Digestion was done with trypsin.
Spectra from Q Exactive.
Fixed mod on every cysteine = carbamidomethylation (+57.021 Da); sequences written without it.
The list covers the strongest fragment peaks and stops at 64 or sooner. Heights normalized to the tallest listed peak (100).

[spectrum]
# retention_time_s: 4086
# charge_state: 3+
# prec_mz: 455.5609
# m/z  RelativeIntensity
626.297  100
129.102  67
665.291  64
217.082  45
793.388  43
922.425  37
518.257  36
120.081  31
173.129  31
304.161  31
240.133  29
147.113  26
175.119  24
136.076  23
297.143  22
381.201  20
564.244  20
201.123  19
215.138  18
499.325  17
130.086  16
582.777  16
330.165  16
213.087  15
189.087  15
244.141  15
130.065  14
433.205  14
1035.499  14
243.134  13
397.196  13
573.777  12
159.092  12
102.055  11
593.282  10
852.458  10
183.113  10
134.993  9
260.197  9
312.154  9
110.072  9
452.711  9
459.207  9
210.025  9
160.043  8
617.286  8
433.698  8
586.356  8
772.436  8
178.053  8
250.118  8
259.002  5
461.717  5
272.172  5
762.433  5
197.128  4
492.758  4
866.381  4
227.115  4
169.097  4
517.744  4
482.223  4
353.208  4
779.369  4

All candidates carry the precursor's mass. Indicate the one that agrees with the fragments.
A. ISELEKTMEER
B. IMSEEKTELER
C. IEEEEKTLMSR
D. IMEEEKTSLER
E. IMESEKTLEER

Answer: A

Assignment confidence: 99%
Matched peaks: 102.055 (imm(E)), 173.129 (a2), 175.119 (y1), 183.113 (b2-18), 189.087 (SE-28 internal), 201.123 (b2), 215.138 (EL-28 internal), 217.082 (SE internal), 243.134 (EL internal), 304.161 (y2), 312.154 (b3-18), 330.165 (b3), 397.196 (y6^2), 433.205 (y3), 452.711 (y7-18^2), 459.207 (SELE internal), 461.717 (y7^2), 518.257 (y8^2), 564.244 (y4), 573.777 (y9-18^2), 582.777 (y9^2), 617.286 (y10-18^2), 626.297 (y10^2), 665.291 (y5), 793.388 (y6), 922.425 (y7)
Likely also present: SRHPDWSPAAIK (3+), giving 147.113 (y1), 244.141 (b2), 260.197 (y2), 381.201 (b3), 499.325 (y5), 586.356 (y6), 772.436 (y7)